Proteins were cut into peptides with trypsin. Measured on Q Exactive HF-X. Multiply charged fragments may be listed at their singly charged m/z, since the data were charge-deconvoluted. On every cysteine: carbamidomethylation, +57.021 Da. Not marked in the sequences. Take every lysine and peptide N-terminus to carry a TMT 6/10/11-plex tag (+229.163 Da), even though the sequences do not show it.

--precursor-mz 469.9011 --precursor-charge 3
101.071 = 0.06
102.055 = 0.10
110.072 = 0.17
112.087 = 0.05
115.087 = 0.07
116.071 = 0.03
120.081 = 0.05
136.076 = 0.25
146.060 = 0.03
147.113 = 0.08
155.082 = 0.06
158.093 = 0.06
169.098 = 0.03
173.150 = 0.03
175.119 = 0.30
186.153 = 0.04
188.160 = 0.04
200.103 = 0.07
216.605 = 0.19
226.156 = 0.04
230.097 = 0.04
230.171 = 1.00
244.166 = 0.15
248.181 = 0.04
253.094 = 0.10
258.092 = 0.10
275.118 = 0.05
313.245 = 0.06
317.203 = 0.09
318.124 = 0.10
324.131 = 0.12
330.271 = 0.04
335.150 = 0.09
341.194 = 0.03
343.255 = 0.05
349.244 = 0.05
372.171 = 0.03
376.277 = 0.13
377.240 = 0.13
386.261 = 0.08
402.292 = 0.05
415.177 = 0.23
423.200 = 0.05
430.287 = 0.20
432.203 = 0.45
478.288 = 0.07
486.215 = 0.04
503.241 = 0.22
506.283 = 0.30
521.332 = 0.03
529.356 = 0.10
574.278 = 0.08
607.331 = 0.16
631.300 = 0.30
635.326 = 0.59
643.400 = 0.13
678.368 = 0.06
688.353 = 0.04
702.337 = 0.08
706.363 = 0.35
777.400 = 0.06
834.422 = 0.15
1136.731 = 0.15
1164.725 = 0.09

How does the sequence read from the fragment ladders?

For the precursor at m/z 469.9011 in charge state 3+, the neutral mass is 1406.681 Da.

Stepping through the y ions from the C-terminus, beginning from water plus a proton (19.018):
y1 175.119: +156.101 = R
y2 335.150: +160.031 = C(+57.02)
y3 432.203: +97.053 = P
y4 503.241: +71.038 = A
y5 574.278: +71.037 = A
y6 631.300: +57.022 = G
y7 702.337: +71.037 = A
From the last y ion to the whole peptide (MH+): 705.35 = residues left unassigned

b series, reading in from the N-terminus, initial value a proton (1.007):
b1 377.240: +376.233 = F with the terminal +229.16
b2 506.283: +129.043 = E
b3 635.326: +129.043 = E
b4 706.363: +71.037 = A
b5 777.400: +71.037 = A
b6 834.422: +57.022 = G

The sequence assigned to this spectrum is FEEAAGAAPCR, and its computed mass is 1406.682 Da.

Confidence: almost certain
Fragment matches: 175.119: y1+, 335.150: y2+, 432.203: y3+, 216.605: y3++, 503.241: y4+, 574.278: y5+, 631.300: y6+, 702.337: y7+, 377.240: b1+, 506.283: b2+, 635.326: b3+, 706.363: b4+, 777.400: b5+, 834.422: b6+, 158.093: y1-NH3+, 318.124: y2-NH3+, 415.177: y3-NH3+, 486.215: y4-NH3+, 688.353: b4-H2O+, 349.244: a1+, 478.288: a2+, 607.331: a3+, 678.368: a4+, 169.098: int(AP), 200.103: int(AAG), 230.097: int(PC-CO), 258.092: int(PC), 102.055: Imm-E, 112.087: Imm-R-NH3, 120.081: Imm-F, 230.171: cleaved tag